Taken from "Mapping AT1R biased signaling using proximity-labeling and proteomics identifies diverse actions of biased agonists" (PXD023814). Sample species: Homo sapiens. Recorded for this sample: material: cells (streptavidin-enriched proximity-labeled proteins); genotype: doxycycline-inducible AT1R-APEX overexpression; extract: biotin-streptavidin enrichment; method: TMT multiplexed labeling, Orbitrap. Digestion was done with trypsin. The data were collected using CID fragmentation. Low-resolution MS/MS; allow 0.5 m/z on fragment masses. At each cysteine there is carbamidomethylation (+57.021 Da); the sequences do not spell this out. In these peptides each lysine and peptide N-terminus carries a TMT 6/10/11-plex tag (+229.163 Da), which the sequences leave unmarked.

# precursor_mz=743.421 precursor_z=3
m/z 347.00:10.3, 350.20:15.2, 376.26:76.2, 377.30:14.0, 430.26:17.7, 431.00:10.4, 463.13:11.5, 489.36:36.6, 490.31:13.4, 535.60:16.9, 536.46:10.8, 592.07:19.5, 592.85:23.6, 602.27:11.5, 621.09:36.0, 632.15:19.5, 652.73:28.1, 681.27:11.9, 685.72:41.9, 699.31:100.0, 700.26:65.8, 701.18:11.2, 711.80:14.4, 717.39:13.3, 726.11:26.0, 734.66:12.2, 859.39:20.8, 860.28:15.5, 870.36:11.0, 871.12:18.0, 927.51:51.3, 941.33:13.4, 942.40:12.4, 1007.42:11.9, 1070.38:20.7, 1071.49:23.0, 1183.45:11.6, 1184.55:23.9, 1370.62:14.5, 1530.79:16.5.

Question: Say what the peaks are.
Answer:
m/z 699.31: y_4
m/z 376.26: y_1
m/z 685.72: b_10(2+)
m/z 489.36: y_2
m/z 621.09: b_9(2+)
m/z 859.39: y_5
m/z 1070.38: b_7
m/z 592.07: b_8(2+)
m/z 632.15: b_3
m/z 430.26: y_5(2+)
m/z 535.60: b_7(2+)
m/z 350.20: y_4(2+)
m/z 377.30: y_1 M+1
m/z 941.33: b_6
m/z 490.31: y_2 M+1
m/z 681.27: y_4-18
m/z 1183.45: b_8
m/z 602.27: y_3

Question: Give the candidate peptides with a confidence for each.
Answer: LECLPVELGECPLLK
Conf.: 0.99
Other possibilities: none

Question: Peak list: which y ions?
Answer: y1, y2, y3, y4 and y5.